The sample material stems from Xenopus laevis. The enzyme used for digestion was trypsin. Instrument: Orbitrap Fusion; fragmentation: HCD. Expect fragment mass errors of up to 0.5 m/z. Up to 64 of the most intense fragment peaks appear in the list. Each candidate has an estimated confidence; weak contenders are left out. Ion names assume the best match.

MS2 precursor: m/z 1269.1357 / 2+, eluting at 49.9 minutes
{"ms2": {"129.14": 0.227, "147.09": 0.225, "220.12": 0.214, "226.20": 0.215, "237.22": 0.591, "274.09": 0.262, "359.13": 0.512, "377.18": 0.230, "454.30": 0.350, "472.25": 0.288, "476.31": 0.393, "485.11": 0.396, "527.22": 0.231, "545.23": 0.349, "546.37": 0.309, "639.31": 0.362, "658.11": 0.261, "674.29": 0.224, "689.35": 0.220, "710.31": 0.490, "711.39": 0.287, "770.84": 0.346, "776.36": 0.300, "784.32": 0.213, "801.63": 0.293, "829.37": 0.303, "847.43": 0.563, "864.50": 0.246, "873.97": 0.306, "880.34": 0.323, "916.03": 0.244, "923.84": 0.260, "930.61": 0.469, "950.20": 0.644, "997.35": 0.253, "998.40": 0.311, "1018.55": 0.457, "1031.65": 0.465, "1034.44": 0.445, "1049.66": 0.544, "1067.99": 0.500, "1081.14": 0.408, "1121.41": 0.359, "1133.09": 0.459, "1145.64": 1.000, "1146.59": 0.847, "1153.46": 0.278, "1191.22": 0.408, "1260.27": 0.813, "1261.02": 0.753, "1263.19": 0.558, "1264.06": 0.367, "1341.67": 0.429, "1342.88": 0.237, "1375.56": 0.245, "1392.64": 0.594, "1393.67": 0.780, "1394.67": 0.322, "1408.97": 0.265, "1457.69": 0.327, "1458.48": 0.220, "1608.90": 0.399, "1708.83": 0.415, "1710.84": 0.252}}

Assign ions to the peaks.
ion	m/z
b10 or b21^2	1145.64
parent-H2O^2	1260.27
y13	1392.64
y6	710.31
b19^2	1031.65
y9	1034.44
y16	1708.83
b20^2	1081.14
y4	476.31
y5	639.31
y10	1121.41
b5	545.23
b7	829.37
y6 13C	711.39
b2	274.09
y17^2	923.84
y18^2	997.35
b16-H2O	1710.84
y13-NH3	1375.56
b5-H2O	527.22
y3	377.18
y1-H2O	129.14
y1	147.09
b6-H2O	674.29

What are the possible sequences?
* SWASLFHTSKPSSSPQVAYVETK	99%

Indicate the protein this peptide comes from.
Ubiquitin carboxyl-terminal hydrolase 10-B (usp10-b, Q7ZXR7), residues 348 to 370; the same sequence is also encoded elsewhere (other genes: 1).

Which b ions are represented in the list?
b2, b5, b7, b19 and b20.

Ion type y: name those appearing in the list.
y1, y3, y4, y5, y6, y9, y10, y13, y16, y17 and y18.